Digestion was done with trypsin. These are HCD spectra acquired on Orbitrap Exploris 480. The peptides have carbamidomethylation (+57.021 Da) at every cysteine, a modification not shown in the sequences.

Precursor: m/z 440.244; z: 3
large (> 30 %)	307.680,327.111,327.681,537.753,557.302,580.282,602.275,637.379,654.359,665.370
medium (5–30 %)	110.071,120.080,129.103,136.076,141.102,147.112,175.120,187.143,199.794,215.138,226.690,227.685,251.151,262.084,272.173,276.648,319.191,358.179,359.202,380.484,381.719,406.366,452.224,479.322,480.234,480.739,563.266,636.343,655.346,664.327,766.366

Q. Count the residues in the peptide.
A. A total of 12 residues.

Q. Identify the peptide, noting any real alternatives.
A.
  SNRPPLPPTPSR, 0.99

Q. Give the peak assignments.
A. b6 at 665.370, y5 at 557.302, y6++ at 327.681, a6 at 637.379, y6 at 654.359, b5++ at 276.648, y1 at 175.120, y3 at 359.202, b7++ at 381.719, y6-H2O at 636.343, b3 at 358.179

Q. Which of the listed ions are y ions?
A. y1, y3, y5 and y6.

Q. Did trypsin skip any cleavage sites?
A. No missed cleavages.

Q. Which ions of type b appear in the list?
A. b3, b5, b6 and b7.